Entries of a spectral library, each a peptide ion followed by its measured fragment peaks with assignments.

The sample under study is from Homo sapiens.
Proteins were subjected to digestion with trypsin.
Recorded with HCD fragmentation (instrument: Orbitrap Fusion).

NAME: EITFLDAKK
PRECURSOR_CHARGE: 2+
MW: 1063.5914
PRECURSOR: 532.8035
# Ion m/z|Intensity|annotation
215.139|999|a2
129.101|665|y1-H2O
447.756|664|
822.473|596|y7
136.075|429|
574.351|425|y5
120.080|419|immonium F
175.118|369|
804.463|360|y7-H2O
523.800|330|precursor-H2O^2
461.273|322|y4
790.397|255|b7
243.134|243|b2
326.172|241|b3-H2O
157.133|236|
803.455|231|
721.425|224|y6
221.128|223|
411.740|212|y7^2
880.487|198|
648.301|197|
399.230|197|
346.245|192|y3
249.124|191|
185.128|190|
690.368|182|
197.128|182|
262.150|179|
272.169|161|
689.355|157|
466.785|156|
620.367|151|
789.394|149|
516.257|146|
483.776|145|
895.500|144|
147.112|144|y1
476.260|139|
688.341|131|
440.750|127|
276.134|125|
573.316|125|
129.065|121|
515.291|116|
271.176|113|
837.404|109|
255.146|108|
535.078|106|
115.086|103|
110.071|101|
143.117|98|
288.203|91|
199.181|86|
302.829|85|
130.086|84|y1-NH3
157.488|84|
169.134|84|
165.964|80|
139.361|79|
136.085|78|
112.077|72|
ID confidence: 99%

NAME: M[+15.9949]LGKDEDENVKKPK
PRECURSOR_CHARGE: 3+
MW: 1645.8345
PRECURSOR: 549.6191
# Ion m/z|Intensity|annotation
522.612|999|
129.101|941|y1-H2O
543.615|915|precursor-H2O^3
693.865|778|y12^2
528.287|771|precursor-CH4SO^3
244.165|636|y2
517.622|588|
233.131|530|a2
516.609|371|
500.354|368|y4
226.154|317|y2-H2O
750.402|303|y13^2
522.280|276|
412.754|272|y7-H2O^2
503.936|271|
372.258|249|y3
421.759|249|y7^2
507.260|225|
110.071|211|
805.334|211|b7
169.133|202|
513.272|193|
538.274|159|
685.357|153|y12-NH3^2
601.305|146|y10^2
599.430|137|y5
1029.038|134|
261.124|129|b2
1572.254|119|
719.870|118|
147.112|117|y1
385.284|116|
348.725|108|y6-NH3^2
186.122|101|GK internal
175.119|98|
221.668|92|
198.852|89|
221.078|84|
180.662|82|
152.733|78|
130.084|77|y1-NH3
125.462|68|
ID confidence: 99%

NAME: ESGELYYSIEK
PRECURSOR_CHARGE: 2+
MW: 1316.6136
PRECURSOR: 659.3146
# Ion m/z|Intensity|annotation
639.335|999|y5
187.071|890|
534.762|876|
129.101|868|y1-H2O
802.396|859|y6
648.822|849|
476.271|684|y4
902.566|677|
284.160|657|
649.836|635|
147.112|549|y1
385.136|493|b4-H2O
594.773|493|
915.486|475|y7
204.134|473|
953.492|469|
470.711|455|
175.119|444|
641.307|431|
235.105|423|
477.244|421|
276.156|412|y2
640.321|375|
1101.557|373|y9
274.105|353|b3
171.076|353|
1016.643|351|
338.181|350|
173.406|344|
159.091|343|
916.470|338|
258.144|337|y2-H2O
1324.306|327|
203.102|320|
130.086|306|y1-NH3
498.219|302|b5-H2O
189.086|301|a2
527.768|297|
1015.637|297|
181.060|290|
302.173|282|
267.050|278|
645.445|273|
560.957|267|
136.075|254|immonium Y
157.132|253|
240.135|249|
130.064|246|
247.077|245|
186.151|225|
159.398|217|
170.044|198|
122.070|173|
114.409|161|
113.945|157|
112.029|148|
114.243|140|
ID confidence: 99%